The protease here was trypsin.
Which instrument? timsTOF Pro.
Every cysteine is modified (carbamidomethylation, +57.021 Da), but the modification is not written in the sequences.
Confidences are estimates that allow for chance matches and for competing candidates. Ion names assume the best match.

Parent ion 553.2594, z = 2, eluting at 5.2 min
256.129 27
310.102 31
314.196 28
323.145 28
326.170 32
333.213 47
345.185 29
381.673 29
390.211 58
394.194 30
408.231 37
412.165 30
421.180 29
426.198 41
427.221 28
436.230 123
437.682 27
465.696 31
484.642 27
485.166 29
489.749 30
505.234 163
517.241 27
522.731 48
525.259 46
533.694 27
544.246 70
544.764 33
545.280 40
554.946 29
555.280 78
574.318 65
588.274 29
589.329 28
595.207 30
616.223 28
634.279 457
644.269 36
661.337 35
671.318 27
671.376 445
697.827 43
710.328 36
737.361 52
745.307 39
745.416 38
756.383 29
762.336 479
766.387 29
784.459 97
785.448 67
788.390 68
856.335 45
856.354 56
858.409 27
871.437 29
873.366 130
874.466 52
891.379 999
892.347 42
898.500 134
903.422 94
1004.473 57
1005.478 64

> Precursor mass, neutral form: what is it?
In daltons, 1104.504, from (m/z − 1.00728) × 2.

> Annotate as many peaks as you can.
390.211  y3 +QSR
505.234  y4 +D
634.279  y5 +E
762.336  y6 +Q
381.673  y6++
891.379  y7 +E
1004.473  y8 +L
745.307  y6-NH3
873.366  y7-H2O
437.682  y7-NH3++
326.170  b3-H2O
544.246  p-H2O++
1005.478  y8 isotope

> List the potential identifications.
TLEQEDQSR - 99%

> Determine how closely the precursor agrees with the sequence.
The error is -0.4 ppm relative to the theoretical m/z of 553.2596.